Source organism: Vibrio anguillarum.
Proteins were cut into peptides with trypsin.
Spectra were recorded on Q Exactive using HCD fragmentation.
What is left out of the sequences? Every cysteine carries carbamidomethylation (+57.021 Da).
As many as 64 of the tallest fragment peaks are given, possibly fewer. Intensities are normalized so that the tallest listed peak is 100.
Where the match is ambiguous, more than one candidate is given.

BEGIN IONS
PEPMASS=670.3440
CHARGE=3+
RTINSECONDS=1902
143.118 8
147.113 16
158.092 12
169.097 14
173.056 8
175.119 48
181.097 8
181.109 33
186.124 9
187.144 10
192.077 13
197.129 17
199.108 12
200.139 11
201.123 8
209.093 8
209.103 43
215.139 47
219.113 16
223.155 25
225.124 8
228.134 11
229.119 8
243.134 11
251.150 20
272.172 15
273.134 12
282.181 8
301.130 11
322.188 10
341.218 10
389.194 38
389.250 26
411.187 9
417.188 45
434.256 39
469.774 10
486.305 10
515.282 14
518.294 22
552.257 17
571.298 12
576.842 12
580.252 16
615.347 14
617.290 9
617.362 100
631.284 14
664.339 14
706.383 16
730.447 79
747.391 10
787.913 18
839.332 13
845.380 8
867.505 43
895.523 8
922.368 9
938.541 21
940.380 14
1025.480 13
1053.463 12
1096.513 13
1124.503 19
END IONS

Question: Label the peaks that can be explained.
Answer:
* 617.362 = y5
* 730.447 = y6
* 175.119 = y1
* 215.139 = int(TL)
* 417.188 = b4-H2O
* 209.103 = int(AH)
* 867.505 = y7
* 434.256 = y7²⁺
* 181.109 = int(AH-CO)
* 389.250 = y3
* 223.155 = int(HI-CO)
* 518.294 = y4
* 938.541 = y8
* 251.150 = int(HI)
* 1124.503 = b11-H2O
* 787.913 = y14²⁺
* 197.129 = int(TL-H2O)
* 580.252 = b5-H2O
* 706.383 = y13²⁺
* 940.380 = b9-H2O
* 664.339 = parent-H2O³⁺
* 169.097 = int(PA)
* 631.284 = b12-H2O²⁺
* 839.332 = b8-H2O
* 199.108 = a2
* 273.134 = int(HY-CO)
* 571.298 = y15³⁺
* 576.842 = y10²⁺
* 1053.463 = b10-H2O
* 158.092 = y1-NH3
* 301.130 = int(HY)
* 322.188 = int(LAH)
* 187.144 = int(TL-CO)
* 469.774 = y8²⁺
* 186.124 = y3-H2O²⁺
* 229.119 = int(VE)
* 201.123 = int(VE-CO)
* 209.093 = b2-H2O

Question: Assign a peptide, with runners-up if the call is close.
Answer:
#1 EPAHYGSDTLAHIVETLR (99%)